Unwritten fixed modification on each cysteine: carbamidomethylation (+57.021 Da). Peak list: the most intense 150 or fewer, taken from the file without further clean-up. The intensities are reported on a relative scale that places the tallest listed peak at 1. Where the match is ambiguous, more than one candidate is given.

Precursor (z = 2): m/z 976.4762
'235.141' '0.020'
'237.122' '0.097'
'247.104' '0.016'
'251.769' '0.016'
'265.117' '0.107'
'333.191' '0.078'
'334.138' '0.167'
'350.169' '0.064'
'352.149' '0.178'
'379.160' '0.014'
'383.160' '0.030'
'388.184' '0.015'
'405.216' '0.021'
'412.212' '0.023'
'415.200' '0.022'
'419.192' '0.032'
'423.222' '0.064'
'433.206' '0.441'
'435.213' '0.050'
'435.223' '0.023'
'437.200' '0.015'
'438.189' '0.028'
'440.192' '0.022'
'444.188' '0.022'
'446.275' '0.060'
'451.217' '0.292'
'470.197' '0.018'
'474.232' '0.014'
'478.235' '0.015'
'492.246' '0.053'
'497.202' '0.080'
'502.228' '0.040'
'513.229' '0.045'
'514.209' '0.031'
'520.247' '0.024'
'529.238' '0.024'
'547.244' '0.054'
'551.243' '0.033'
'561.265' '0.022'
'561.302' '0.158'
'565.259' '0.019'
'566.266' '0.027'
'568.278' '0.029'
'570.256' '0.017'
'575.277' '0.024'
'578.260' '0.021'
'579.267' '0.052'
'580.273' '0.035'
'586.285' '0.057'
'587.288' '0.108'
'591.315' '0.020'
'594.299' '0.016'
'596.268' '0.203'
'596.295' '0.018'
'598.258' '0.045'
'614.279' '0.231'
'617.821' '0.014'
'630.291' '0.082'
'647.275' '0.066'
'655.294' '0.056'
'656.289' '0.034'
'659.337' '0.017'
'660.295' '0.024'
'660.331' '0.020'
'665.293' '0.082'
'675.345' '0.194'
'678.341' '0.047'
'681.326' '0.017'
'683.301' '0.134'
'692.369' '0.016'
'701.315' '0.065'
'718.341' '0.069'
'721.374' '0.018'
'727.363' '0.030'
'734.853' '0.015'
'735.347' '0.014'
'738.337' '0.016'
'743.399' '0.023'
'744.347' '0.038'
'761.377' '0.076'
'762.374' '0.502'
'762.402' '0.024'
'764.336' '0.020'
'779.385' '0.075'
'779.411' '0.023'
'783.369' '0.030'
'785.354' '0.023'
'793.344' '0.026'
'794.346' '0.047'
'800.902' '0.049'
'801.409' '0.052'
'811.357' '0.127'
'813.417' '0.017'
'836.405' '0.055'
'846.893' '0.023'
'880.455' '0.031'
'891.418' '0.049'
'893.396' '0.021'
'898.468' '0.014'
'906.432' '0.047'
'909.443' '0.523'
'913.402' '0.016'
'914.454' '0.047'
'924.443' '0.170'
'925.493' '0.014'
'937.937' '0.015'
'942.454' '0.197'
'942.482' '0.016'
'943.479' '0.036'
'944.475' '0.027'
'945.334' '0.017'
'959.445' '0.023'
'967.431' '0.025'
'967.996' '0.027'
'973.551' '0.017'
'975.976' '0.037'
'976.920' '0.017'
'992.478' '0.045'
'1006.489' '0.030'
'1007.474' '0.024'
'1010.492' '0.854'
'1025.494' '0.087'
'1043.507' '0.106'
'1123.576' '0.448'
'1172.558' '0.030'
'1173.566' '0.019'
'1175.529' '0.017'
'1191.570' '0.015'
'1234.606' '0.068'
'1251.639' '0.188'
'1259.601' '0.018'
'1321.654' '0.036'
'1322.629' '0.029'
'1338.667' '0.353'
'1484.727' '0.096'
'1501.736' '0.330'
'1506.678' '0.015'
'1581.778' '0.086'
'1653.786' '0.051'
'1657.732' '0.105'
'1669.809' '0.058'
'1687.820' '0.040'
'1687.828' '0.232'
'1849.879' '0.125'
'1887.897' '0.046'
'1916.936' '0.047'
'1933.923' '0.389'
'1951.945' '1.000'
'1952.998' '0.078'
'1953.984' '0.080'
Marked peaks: {"1951.95": "p", "1010.49": "y8", "909.44": "y7", "762.37": "y6", "1123.58": "y9", "433.21": "b4-H2O", "1338.67": "y11", "1501.74": "y12", "451.22": "b4", "1687.83": "y14", "614.28": "b5", "596.27": "b5-H2O", "942.45": "b8", "675.35": "y5", "1251.64": "y10", "352.15": "b3", "924.44": "b8-H2O", "334.14": "b3-H2O", "561.30": "y4", "683.30": "b6-H2O", "811.36": "b7-H2O", "265.12": "b2", "1043.51": "b9", "237.12": "a2", "1025.49": "b9-H2O", "333.19": "y2", "1234.61": "y10-NH3", "701.32": "b6", "350.17": "internal-YSV", "423.22": "a4", "446.28": "y3", "1669.81": "y14-H2O", "586.29": "a5", "492.25": "internal-YSQL", "801.41": "y13 2+ isotope", "800.90": "y13 2+", "914.45": "a8", "513.23": "internal-YSVY", "992.48": "y8-H2O", "1172.56": "b10-H2O", "529.24": "internal-NDLW", "415.20": "internal-DLW", "1173.57": "b10-H2O isotope", "1259.60": "b11-H2O", "247.10": "b2-H2O", "437.20": "internal-SVYS", "1506.68": "b13", "379.16": "internal-YSQ"}
Suggested sequence: TYSVYSQLTFSNDLWK (99%)
Modifications: none
Formula: C91H130N20O28
Calculated monoisotopic mass: 1950.9363 Da
Explained intensity: 68%
Residues whose order the peaks leave open: T1-Y2, W15-K16

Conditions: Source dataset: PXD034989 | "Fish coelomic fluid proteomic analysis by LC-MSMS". Peptides were produced with trypsin as the protease. The instrument used was timsTOF Pro.